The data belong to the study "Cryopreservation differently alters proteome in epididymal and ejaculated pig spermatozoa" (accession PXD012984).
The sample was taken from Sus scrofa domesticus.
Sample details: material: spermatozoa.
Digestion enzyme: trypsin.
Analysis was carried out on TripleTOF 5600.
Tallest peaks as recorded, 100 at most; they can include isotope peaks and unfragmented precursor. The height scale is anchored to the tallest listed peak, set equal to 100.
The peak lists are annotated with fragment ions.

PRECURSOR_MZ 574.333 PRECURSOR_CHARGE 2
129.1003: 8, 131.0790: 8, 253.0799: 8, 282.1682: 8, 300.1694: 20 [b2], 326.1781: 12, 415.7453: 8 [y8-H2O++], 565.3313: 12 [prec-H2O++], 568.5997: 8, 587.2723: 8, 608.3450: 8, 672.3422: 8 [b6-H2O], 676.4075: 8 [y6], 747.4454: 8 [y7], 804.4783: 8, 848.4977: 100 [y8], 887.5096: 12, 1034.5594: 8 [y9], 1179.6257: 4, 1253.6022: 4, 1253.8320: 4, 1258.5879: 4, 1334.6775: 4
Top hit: IWTAFAGILR
Estimated probability: 0.90
Elemental formula: C56H86N14O12
Calculated monoisotopic mass: 1146.6550 Da
Matched intensity: 61%
Cleavages seen: 4 of 9
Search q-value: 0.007
Measured neutral mass: 1146.651 Da
Stretches of unproven order: F5-R10